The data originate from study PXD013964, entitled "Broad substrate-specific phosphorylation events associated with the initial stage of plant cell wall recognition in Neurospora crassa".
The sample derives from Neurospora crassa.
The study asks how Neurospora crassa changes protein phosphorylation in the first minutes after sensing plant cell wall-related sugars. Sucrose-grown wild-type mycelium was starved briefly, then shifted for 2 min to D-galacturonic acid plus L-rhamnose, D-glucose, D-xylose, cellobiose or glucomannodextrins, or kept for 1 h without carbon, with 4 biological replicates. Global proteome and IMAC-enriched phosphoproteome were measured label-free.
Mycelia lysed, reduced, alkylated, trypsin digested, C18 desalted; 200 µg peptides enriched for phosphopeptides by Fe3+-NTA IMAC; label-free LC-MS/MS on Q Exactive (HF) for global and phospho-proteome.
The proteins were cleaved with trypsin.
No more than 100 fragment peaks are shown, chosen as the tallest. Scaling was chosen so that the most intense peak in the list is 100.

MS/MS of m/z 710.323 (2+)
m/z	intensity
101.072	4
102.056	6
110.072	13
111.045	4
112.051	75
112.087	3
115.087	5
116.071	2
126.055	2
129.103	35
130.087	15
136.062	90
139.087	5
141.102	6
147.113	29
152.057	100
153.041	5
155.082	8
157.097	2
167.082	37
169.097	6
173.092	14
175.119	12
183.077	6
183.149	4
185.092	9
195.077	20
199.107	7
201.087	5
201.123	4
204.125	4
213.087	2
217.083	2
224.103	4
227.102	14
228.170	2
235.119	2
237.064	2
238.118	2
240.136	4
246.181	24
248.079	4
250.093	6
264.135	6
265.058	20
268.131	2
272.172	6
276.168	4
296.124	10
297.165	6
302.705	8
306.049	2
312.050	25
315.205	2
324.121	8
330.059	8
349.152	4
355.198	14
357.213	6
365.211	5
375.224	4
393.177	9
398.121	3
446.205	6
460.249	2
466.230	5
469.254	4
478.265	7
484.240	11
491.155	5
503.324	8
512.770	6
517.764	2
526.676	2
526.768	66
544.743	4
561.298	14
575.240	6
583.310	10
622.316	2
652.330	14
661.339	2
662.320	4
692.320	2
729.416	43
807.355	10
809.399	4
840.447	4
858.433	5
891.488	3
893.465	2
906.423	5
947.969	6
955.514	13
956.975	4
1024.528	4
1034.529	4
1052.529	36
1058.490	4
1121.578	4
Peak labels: 102.056 -> a1+, 129.103 -> y1-H2O+, 130.087 -> y1-NH3+, 147.113 -> y1+, 173.092 -> a2+, 183.077 -> b2-H2O+, 201.087 -> b2+, 228.170 -> y2-H2O+, 246.181 -> y2+, 355.198 -> PEK internal, 357.213 -> y3-H2O+, 365.211 -> y6++, 375.224 -> y3+, 469.254 -> y8-H2O++, 484.240 -> EPEK internal, 491.155 -> PS[+79.9663]PE internal, 503.324 -> y4+, 512.770 -> y9-H3PO4++, 561.298 -> y10-H3PO4++, 583.310 -> PEKEV internal, 661.339 -> parent-H3PO4++, 729.416 -> y6+, 840.447 -> y7-H2O+, 955.514 -> y8+, 1024.528 -> y9-H3PO4+, 1121.578 -> y10-H3PO4+
Best match: EAPS[+79.9663]PEPEKEVK - very strong
Modified residues: phosphorylation on S4
Elemental formula: C58H95N14O25P
Share of listed intensity explained: 27%
Bonds covered: 7 of 11
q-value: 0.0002
From protein: Uncharacterized protein (NCU03203, Q7SGW6)
Protein positions: 25-36
Species: Neurospora crassa
Neutral mass: 1418.631 Da